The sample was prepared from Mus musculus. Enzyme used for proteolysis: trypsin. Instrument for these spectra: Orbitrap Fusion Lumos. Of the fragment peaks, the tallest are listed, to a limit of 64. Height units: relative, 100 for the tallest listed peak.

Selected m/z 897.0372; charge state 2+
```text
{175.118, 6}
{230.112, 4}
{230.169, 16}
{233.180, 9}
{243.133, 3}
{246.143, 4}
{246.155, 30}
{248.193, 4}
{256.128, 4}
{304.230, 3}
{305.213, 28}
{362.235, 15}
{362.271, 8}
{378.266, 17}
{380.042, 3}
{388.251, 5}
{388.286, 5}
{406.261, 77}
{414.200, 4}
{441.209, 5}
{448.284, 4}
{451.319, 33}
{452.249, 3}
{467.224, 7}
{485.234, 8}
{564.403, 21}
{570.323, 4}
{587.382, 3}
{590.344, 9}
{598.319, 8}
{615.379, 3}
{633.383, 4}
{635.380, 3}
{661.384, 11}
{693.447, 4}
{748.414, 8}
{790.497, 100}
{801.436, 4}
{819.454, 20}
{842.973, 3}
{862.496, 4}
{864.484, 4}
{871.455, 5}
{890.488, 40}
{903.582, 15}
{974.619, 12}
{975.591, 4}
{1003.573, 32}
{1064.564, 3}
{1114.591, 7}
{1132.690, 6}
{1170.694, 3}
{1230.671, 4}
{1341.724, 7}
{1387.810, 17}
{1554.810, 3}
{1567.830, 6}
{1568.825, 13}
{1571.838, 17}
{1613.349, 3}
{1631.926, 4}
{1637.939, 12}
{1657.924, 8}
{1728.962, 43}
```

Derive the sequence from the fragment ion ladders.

The precursor is at m/z 897.0372, its charge is 2+, and its neutral mass is 1792.060 Da.

From the C-terminus, the y series, with water plus one proton (19.018) as its origin:
y1 451.319: +432.301 = K(+304.21)
y2 564.403: +113.084 = L/I
y3 693.447: +129.044 = E
y4 790.497: +97.050 = P
y5 903.582: +113.085 = L/I
y6 974.619: +71.037 = A
y8 1132.690: +158.071 = a gap that could be A + S, or G + T
y ion 1387.810: +255.120 = residues not identified by this step
Going from the last y ion to the whole peptide (MH+): 405.26 = T with the terminal +304.21

b series (read from the N-terminus; start 1.007, a proton):
b1 406.261: +405.254 = T with the terminal +304.21
b3 590.344: +184.083 = a gap that could be P + S
b4 661.384: +71.040 = A
b5 748.414: +87.030 = S
b6 819.454: +71.040 = A
b7 890.488: +71.034 = A
b8 1003.573: +113.085 = L/I

These steps get as far as (tmtpro)-T<gap 184.083>ASAALPELK(tmtpro), leaving the gaps open. I and L are not distinguished.

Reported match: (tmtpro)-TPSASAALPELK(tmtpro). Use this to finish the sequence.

184.083 Da is PS, whose residues add up to 184.085.
The peptide's calculated mass is 1792.059 Da.

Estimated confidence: 0.99
What each peak is: [(451.319, "y(1)"), (564.403, "y(2)"), (693.447, "y(3)"), (790.497, "y(4)"), (903.582, "y(5)"), (974.619, "y(6)"), (1132.690, "y(8)"), (1387.810, "y(11)"), (406.261, "b(1)"), (590.344, "b(3)"), (661.384, "b(4)"), (748.414, "b(5)"), (819.454, "b(6)"), (890.488, "b(7)"), (1003.573, "b(8)"), (801.436, "b(6)-H2O"), (378.266, "a(1)"), (633.383, "a(4)"), (862.496, "a(7)"), (230.112, "int. ASA"), (243.133, "int. EL"), (256.128, "int. PSA"), (414.200, "int. PSASA"), (485.234, "int. PSASAA"), (305.213, "intact tag")]